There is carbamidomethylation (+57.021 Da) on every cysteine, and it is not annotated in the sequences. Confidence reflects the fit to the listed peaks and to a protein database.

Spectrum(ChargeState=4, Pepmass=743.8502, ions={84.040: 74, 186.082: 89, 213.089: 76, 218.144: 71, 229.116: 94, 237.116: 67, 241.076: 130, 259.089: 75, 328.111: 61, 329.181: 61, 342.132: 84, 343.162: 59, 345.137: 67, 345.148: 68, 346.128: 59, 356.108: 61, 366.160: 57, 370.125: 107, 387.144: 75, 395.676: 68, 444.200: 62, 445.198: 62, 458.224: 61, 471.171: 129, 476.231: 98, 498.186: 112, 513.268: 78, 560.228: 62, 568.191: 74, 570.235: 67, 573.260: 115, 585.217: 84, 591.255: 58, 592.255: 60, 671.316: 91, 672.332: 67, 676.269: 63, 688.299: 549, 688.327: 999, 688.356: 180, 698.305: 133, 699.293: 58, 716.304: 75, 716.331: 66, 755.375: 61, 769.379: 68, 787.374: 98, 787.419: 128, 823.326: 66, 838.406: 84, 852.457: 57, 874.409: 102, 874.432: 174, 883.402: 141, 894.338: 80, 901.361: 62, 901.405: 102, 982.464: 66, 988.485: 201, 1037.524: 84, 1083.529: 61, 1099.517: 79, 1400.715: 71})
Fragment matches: 218.144: y2, 476.231: y4, 591.255: y5, 688.327: y6, 787.374: y7, 874.409: y8, 387.144: b3, 716.304: b6, 329.181: y3-H2O, 458.224: y4-H2O, 573.260: y5-H2O, 769.379: y7-H2O, 241.076: b2-NH3, 370.125: b3-NH3, 498.186: b4-H2O, 585.217: b5-H2O, 698.305: b6-H2O, 699.293: b6-NH3, 982.464: b9-H2O, 345.137: internal TDQ, 471.171: internal PDEE
Shortlist:
* QEEESLGQVTDQVEVNAQNSVPDEEAK	90%
Bond coverage: 8 of 26
Protein: Caldesmon (CALD1, Q05682)
Position in protein: 54-80
Species: Homo sapiens

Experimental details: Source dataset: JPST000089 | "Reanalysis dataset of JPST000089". Species of origin: Homo sapiens. Conditions of this sample: strain: TIG-120; material: dermal fibroblast cells. The peptides result from digestion with trypsin. Spectrometer: TripleTOF 5600.